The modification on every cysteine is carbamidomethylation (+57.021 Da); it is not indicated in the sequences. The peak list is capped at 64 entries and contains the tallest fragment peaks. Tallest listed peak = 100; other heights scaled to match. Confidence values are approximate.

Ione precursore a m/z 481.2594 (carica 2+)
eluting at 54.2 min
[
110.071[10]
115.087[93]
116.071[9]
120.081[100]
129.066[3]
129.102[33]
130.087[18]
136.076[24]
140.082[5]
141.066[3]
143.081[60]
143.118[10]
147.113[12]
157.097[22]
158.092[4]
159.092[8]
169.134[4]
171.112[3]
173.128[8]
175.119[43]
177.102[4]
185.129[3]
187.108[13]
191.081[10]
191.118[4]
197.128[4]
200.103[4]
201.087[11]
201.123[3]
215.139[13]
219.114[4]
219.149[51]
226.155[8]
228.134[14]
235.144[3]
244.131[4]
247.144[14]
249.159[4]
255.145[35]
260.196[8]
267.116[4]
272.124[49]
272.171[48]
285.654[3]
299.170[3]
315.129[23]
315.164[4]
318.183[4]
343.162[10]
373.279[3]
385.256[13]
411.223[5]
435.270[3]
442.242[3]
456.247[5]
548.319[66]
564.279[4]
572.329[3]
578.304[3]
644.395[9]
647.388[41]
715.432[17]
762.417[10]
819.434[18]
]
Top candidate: (+43.01)-VGDVYIPR (strong)
Matched intensity: 51%; Residues whose order the peaks leave open: none
Fragment assignments: 115.09 is a1 | 548.32 is y4 | 143.08 is b1 | 272.12 is internal-GDV | 272.17 is y2 | 175.12 is y1 | 647.39 is y5 | 255.15 is y2-NH3 | 136.08 is imm(Y) | 315.13 is b3 | 819.43 is y7 | 385.26 is y3 | 762.42 is y6 | 158.09 is y1-NH3 | 200.10 is b2

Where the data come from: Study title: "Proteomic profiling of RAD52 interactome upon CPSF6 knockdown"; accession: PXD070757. Sample: Homo sapiens. Experimental condition: strain: HEK293T; material: cells; treatment: RAD52-FLAG bait; extract: anti-FLAG immunoprecipitation. Protease for the digest: trypsin. For these measurements the instrument was Q Exactive and fragmentation was done by HCD.